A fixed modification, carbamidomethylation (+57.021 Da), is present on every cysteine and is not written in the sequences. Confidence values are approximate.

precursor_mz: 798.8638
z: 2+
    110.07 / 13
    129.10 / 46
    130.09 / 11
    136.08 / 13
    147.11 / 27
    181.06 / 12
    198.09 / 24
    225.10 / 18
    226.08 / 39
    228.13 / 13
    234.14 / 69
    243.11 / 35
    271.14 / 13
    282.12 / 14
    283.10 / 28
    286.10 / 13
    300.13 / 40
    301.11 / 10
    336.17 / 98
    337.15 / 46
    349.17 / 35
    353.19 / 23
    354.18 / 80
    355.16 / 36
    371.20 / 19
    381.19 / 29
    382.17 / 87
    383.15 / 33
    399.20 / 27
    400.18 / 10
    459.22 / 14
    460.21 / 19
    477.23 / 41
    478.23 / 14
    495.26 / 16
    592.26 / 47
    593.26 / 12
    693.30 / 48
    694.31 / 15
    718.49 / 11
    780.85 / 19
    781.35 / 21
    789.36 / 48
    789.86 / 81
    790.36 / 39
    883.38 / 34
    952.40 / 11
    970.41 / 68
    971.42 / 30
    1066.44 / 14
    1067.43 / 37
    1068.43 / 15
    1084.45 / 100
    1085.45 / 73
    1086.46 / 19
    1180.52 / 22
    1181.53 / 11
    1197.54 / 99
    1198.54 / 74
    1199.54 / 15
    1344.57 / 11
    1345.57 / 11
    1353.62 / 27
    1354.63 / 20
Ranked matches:
1) [Acetyl]-SLRNLLS[Phospho]T[Phospho]EPHK | 98%
Elemental formula: C62H107N19O26P2
Calculated monoisotopic mass: 1595.7110 Da
Matched intensity: 34%
Bonds covered: 5 of 11
Protein: Putative zinc finger protein 705G (ZNF705G, A8MUZ8)
Species: Homo sapiens
Neutral mass: 1595.713 Da
Residues whose order the peaks leave open: S1-L2, L6-H11
Peak identities: 1084.45 y8, 382.17 b3-17, 789.86 precursor-18^2, 1198.54 y9, 1085.45 y8 isotope, 129.10 y1-18, 243.11 b2, 971.42 y7, 381.19 y3 or b3-18, 399.20 b3, 147.11 y1, 1180.52 y9-18, 371.20 a3, 225.10 b2-18, 495.26 b4-18, 1066.44 y8-18, 110.07 imm H, 1181.53 y9-18 isotope

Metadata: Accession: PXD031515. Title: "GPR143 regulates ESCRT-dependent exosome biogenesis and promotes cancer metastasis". Organism of origin: Homo sapiens. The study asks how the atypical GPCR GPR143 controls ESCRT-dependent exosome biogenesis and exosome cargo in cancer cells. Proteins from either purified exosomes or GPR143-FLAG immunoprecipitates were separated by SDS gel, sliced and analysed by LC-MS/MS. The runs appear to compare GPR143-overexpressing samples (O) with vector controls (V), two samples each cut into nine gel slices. Spectra from Q Exactive. Low-resolution MS/MS; allow 0.5 m/z on fragment masses.